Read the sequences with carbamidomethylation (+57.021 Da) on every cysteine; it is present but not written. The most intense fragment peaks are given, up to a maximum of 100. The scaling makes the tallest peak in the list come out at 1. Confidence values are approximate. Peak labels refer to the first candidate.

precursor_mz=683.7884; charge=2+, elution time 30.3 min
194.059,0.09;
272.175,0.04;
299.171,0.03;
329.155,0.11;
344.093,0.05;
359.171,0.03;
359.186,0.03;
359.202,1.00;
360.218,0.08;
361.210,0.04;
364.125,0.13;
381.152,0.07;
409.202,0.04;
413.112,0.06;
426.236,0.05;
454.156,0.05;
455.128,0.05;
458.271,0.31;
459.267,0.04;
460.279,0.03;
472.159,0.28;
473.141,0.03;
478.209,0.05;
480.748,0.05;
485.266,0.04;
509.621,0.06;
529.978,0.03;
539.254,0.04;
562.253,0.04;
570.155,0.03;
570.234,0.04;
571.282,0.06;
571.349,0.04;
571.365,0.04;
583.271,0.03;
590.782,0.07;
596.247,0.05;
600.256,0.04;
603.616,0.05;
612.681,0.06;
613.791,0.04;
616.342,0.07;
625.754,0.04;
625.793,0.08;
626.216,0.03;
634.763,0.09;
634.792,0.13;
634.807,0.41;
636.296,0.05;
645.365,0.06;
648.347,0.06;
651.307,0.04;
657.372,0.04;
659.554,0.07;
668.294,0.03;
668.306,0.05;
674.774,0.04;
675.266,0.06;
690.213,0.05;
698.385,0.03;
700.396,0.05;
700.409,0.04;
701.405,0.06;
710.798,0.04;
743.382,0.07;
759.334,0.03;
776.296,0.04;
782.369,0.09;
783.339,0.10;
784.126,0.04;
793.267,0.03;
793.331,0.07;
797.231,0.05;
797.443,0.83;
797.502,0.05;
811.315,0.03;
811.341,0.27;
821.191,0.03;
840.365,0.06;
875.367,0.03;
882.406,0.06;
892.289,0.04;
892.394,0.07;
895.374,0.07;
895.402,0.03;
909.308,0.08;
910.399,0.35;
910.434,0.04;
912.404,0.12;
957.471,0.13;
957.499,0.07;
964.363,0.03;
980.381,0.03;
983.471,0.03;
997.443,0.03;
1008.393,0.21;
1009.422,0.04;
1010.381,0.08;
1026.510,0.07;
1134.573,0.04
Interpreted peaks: {"359.20": "y3+ +PSR", "458.27": "y4+ +V", "571.35": "y5+ +L", "700.40": "y6+ +E", "797.44": "y7+ +P", "957.47": "y8+ +C", "909.31": "b8+", "1008.39": "b9+ +V", "1026.51": "y9-H3PO4+", "472.16": "b5-H3PO4+", "811.34": "b8-H3PO4+", "892.29": "b8-NH3+", "910.40": "b9-H3PO4+", "980.38": "a9+", "634.81": "precursor-H3PO4++", "674.77": "precursor-H2O++", "675.27": "precursor-NH3++"}
Possible identities: {"AGNS[Phospho]CPELVPSR": "firm, 99%"}
PTMs: phosphorylation on S4
Elemental formula: C52H88N17O22PS
Calculated mass: 1365.5748 Da
Taxon: Homo sapiens
Precursor neutral mass: 1365.562 Da

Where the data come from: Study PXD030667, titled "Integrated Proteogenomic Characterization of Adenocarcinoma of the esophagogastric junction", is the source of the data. organism=Homo sapiens. Digest: trypsin. Mass spectrometer: autoflex.